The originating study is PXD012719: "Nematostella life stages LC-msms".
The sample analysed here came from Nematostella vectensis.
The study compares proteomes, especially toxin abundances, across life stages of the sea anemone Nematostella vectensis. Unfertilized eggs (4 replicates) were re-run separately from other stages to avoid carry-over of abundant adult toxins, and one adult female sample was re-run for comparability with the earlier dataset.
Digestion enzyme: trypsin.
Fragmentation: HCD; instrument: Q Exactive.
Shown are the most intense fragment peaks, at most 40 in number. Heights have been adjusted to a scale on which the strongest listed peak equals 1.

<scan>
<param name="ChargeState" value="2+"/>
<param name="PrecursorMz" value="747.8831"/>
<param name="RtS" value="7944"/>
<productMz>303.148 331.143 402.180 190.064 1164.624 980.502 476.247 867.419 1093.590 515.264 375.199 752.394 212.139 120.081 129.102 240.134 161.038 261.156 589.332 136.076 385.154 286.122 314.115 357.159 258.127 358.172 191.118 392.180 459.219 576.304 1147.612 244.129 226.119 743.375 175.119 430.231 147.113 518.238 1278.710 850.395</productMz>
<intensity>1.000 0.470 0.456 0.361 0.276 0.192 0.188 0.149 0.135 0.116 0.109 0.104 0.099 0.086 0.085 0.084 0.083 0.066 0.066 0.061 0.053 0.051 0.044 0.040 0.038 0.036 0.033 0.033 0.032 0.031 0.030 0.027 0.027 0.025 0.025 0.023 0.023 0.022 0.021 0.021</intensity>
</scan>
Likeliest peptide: (+57.02)-C(+57.02)LALLDYLTNNK [possible]
What each peak is: {"a2": 303.148, "b2": 331.143, "b3": 402.180, "a1": 190.064, "y10": 1164.624, "y8": 980.502, "y4": 476.247, "y7": 867.419, "y9": 1093.590, "b4": 515.264, "y3": 375.199, "y6": 752.394, "y1-H2O": 129.102, "y2": 261.156, "y5": 589.332, "immonium Y": 136.076, "y3-NH3": 358.172, "int. LDY": 392.180, "y4-NH3": 459.219, "y2-NH3": 244.129, "b6": 743.375, "y1": 147.113, "y7-NH3": 850.395}